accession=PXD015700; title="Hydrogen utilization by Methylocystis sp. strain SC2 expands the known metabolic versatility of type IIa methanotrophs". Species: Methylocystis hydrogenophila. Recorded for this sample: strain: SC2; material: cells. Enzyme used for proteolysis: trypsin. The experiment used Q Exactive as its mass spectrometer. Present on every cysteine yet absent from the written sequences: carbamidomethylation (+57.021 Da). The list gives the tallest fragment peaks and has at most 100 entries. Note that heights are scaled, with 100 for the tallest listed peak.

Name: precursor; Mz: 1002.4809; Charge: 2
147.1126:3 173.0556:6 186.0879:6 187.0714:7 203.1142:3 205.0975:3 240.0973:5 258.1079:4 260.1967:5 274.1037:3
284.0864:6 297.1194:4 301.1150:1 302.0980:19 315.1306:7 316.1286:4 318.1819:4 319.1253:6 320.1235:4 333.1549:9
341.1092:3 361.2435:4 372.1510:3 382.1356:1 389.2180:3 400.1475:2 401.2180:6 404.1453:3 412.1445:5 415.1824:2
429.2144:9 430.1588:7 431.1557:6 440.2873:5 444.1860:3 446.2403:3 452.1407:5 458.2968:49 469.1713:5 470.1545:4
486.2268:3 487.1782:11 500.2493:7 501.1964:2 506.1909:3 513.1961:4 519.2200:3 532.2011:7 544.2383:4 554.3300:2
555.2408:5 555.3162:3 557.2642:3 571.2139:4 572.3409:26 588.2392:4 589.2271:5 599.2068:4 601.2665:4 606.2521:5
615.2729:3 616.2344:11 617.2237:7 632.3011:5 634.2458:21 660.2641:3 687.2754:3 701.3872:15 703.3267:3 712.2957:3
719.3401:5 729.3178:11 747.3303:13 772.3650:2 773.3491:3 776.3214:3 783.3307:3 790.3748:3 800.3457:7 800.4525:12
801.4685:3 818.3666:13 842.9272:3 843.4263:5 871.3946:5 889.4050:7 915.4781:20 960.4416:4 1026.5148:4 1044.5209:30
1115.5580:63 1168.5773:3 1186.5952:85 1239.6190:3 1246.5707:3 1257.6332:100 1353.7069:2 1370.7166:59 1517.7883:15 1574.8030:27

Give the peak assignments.
| m/z | ion |
|---|---|
| 147.1126 | y1 |
| 260.1967 | y2 |
| 361.2435 | y3 |
| 458.2968 | y4 |
| 572.3409 | y5 |
| 701.3872 | y6 |
| 800.4525 | y7 |
| 915.4781 | y8 |
| 1044.5209 | y9 |
| 1115.5580 | y10 |
| 1186.5952 | y11 |
| 1257.6332 | y12 |
| 1370.7166 | y13 |
| 1517.7883 | y14 |
| 1574.8030 | y15 |
| 173.0556 | b2 |
| 302.0980 | b3 |
| 430.1588 | b4 |
| 487.1782 | b5 |
| 634.2458 | b6 |
| 747.3303 | b7 |
| 818.3666 | b8 |
| 889.4050 | b9 |
| 960.4416 | b10 |
| 440.2873 | y4-H2O |
| 554.3300 | y5-H2O |
| 555.3162 | y5-NH3 |
| 1026.5148 | y9-H2O |
| 1168.5773 | y11-H2O |
| 1239.6190 | y12-H2O |
| 842.9272 | y16-H2O++ |
| 843.4263 | y16-NH3++ |
| 284.0864 | b3-H2O |
| 412.1445 | b4-H2O |
| 469.1713 | b5-H2O |
| 470.1545 | b5-NH3 |
| 616.2344 | b6-H2O |
| 617.2237 | b6-NH3 |
| 729.3178 | b7-H2O |
| 871.3946 | b9-H2O |
| 274.1037 | a3 |
| 606.2521 | a6 |
| 719.3401 | a7 |
| 790.3748 | a8 |
| 186.0879 | internal QG |
| 187.0714 | internal GE |
| 205.0975 | internal GF |
| 240.0973 | internal EQ-H2O |
| 258.1079 | internal EQ |
| 297.1194 | internal GEQ-H2O |
| 315.1306 | internal GEQ |
| 318.1819 | internal GFL |
| 333.1549 | internal QGF |
| 372.1510 | internal GEQG |
| 389.2180 | internal GFLA |
| 415.1824 | internal AEDV |
| 446.2403 | internal QGFL |

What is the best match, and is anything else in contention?
DGEQGFLAAAEDVENPTLK (confident, 99%)

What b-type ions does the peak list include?
b2, b3, b4, b5, b6, b7, b8, b9 and b10.

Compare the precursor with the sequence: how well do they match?
Expected m/z 1002.4815; deviation -0.6 ppm.

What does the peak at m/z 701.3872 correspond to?
The peak at m/z 701.3872 belongs to y6, i.e. the last 6 residues (ENPTLK), charge 1+.

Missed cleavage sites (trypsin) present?
None present.